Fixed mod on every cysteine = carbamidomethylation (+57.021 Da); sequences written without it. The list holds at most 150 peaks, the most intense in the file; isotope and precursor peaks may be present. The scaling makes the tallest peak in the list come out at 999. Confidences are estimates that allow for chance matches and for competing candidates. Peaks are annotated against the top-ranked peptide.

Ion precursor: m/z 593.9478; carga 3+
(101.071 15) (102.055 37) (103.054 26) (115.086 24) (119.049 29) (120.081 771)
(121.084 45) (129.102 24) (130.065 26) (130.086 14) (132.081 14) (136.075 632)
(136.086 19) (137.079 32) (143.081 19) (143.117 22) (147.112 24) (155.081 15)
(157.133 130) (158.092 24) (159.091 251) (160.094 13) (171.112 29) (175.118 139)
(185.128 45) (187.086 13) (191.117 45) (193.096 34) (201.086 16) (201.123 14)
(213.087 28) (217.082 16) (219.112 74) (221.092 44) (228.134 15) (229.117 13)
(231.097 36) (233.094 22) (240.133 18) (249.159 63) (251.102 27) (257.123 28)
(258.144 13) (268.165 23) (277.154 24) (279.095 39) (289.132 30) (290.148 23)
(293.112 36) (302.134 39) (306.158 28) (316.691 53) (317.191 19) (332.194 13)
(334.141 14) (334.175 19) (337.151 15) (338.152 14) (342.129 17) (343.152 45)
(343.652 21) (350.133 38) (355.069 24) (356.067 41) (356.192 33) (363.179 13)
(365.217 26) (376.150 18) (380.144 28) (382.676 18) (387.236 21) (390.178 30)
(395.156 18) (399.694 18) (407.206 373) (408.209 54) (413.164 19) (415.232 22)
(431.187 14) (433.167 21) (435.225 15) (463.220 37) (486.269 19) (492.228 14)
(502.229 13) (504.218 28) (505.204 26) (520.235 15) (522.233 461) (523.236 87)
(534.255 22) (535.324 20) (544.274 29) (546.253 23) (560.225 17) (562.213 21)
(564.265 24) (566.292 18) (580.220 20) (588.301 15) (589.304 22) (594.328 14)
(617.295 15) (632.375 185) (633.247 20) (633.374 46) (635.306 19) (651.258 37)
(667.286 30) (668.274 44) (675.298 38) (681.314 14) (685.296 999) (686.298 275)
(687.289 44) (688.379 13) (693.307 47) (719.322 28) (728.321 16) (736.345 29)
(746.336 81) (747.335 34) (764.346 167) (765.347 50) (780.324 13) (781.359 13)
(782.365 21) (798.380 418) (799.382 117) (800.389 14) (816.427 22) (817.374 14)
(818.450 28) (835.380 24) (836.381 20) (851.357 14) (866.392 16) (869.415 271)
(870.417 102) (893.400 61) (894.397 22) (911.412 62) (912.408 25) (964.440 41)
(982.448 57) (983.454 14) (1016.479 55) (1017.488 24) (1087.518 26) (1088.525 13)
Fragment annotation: 685.296 y5, 120.081 imm. F, 136.075 imm. Y, 522.233 y4, 798.380 y6, 407.206 y3, 686.298 y5 13C, 869.415 y7, 764.346 b7, 175.118 y1, 157.133 int(AI-CO), 799.382 y6 13C, 870.417 y7 13C, 523.236 y4 13C, 746.336 b7-H2O, 219.112 int(AF), 249.159 int(IY-CO), 911.412 b8, 893.400 b8-H2O, 982.448 b9, 1016.479 y8, 408.209 y3 13C, 765.347 b7 13C, 693.307 b6, 343.152 y5 2+, 191.117 int(AF-CO), 121.084 imm. F 13C, 185.128 int(AI), 668.274 y5-NH3, 221.092 int(GY), 964.440 b9-H2O, 302.134 int(TEA), 279.095 int(YD), 675.298 b6-H2O, 350.133 int(GYE), 102.055 imm. E, 463.220 b4, 231.097 int(ET), 293.112 int(YE), 747.335 b7-H2O 13C, 193.096 int(GY-CO), 137.079 imm. Y 13C, 390.178 y3-NH3, 667.286 y5-H2O, 289.132 y2-NH3, 736.345 a7, 171.112 b2, 380.144 int(YDT), 213.087 int(ET-H2O), 504.218 y4-H2O, 306.158 y2, 251.102 int(YD-CO), 505.204 y4-NH3, 1087.518 y9, 912.408 b8 13C, 1017.488 y8 13C, 564.265 b5, 158.092 y1-NH3, 277.154 int(IY), 290.148 int(AFA), 546.253 b5-H2O, 233.094 int(TM), 143.117 a2, 894.397 b8-H2O 13C, 343.652 y5 2+ 13C, 334.175 b3, 399.694 y6 2+, 217.082 int(DT), 201.086 int(EA), 435.225 a4, 983.454 b9 13C, 800.389 y6 13C2, 781.359 y6-NH3, 1088.525 y9 13C, 332.194 int(FAI)
Ranked matches:
- LGYETEAFAIYDTMR - 0.99
PTMs: none
Error: +1.7 ppm
Bond coverage: 13 of 14
Apparently also in the isolation window: AANVQVESYWPGLFAK, charge 3, m/z 593.97; its peaks: 143.081 b2, 147.112 y1, 257.123 b3, 356.192 b4, 365.217 y3, 535.324 y5, 632.375 y6, 818.450 y7

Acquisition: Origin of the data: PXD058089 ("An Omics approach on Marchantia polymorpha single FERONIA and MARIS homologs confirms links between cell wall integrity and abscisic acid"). Organism of origin: Marchantia polymorpha. The sample: run type: fraction series; material: thallus with rhizoids; pooled conditions: Tak-1, Tak-2, Mpfer-1, Mpmri-1; extract: strong cation exchange fractionation; fraction: SCX fraction 8. The protein sample was treated with trypsin for digestion. Instrument: Q Exactive Plus; fragmentation: HCD.